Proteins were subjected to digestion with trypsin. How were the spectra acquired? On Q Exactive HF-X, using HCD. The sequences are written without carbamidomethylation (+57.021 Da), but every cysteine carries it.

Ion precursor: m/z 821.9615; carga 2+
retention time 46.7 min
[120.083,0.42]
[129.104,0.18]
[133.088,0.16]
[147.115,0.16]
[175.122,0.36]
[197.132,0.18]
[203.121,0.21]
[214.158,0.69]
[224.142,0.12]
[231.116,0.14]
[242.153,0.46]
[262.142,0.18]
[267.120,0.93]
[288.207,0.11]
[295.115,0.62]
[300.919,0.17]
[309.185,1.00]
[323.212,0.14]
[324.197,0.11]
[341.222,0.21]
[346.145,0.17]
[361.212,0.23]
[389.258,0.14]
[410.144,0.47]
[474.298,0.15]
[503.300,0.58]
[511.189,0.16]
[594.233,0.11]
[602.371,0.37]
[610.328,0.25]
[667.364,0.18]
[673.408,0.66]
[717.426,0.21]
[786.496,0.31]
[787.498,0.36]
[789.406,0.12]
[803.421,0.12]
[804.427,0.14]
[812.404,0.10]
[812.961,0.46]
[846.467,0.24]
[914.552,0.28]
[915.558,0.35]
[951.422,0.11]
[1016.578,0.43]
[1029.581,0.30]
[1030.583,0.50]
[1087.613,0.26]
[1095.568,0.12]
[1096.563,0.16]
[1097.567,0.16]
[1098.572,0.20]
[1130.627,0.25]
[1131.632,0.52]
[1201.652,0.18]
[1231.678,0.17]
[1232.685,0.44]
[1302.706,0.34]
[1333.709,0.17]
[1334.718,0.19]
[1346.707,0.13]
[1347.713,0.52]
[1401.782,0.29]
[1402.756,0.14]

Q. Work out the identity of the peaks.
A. 147.115 = y1 +K; 262.142 = y2 +D; 361.212 = y3 +V; 474.298 = y4 +I; 717.426 = y7 +GSV; 846.467 = y8 +E; 1016.578 = y10 +GL; 1087.613 = y11 +A; 1201.652 = y12 +N; 1302.706 = y13 +T; 1401.782 = y14 +V; 242.153 = b2 +QI; 341.222 = b3 +V; 129.104 = y1-H2O; 224.142 = b2-H2O; 323.212 = b3-H2O; 324.197 = b3-NH3; 610.328 = b6-NH3; 214.158 = a2; 812.961 = precursor-H2O²⁺

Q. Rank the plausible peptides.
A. QIVTNAGLEGSVIVDK
Estimated probability: 90%
Probably co-isolated: M(ox)FDTTDQLAVNTIR (2+, m/z 820.91): 175.122 = y1; 288.207 = y2; 295.115 = b2; 389.258 = y3; 410.144 = b3; 503.300 = y4; 511.189 = b4; 602.371 = y5; 673.408 = y6; 786.496 = y7; 914.552 = y8; 1029.581 = y9; 1130.627 = y10; 1231.678 = y11; 1346.707 = y12